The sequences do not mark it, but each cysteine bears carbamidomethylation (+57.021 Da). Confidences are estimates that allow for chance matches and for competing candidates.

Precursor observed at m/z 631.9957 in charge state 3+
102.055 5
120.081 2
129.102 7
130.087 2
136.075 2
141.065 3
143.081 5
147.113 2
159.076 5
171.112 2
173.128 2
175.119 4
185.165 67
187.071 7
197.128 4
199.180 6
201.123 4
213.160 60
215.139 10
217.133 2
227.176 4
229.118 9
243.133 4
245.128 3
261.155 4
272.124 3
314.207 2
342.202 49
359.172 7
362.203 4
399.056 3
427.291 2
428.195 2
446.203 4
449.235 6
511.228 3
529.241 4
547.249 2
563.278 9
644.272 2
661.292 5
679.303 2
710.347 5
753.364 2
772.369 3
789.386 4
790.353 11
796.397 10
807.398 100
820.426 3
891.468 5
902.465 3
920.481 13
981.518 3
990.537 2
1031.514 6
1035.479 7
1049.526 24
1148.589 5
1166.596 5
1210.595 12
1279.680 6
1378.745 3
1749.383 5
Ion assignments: 175.12 y1 +R | 796.40 y6 | 981.52 y8 +GK | 1166.60 y10 +GQ | 1279.68 y11 +I | 1378.75 y12 +V | 187.07 b2 +GE | 1148.59 y10-H2O | 159.08 a2 | 102.06 imm. E | 120.08 imm. F | 136.08 imm. Y
Match: GEETVVIGQGKPYVFDR, probability 0.90
Modifications: none; Precursor error: +1.1 ppm; Share of listed intensity explained: 10%; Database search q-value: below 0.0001; Organism: Rattus norvegicus; Precursor neutral mass: 1892.965 Da
Probable co-eluting peptide: IVEIPFNSTNK [z=2] - 147.11 y1 | 213.16 b2 | 261.16 y2 | 342.20 b3 | 362.20 y3 | 449.24 y4 | 563.28 y5 | 710.35 y6 | 807.40 y7 | 920.48 y8 | 1049.53 y9

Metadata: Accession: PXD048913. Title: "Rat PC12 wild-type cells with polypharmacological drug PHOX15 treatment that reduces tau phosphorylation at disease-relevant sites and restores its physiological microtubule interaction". The sample was sourced from Rattus norvegicus. Enzyme: trypsin. The peptides were measured on Q Exactive.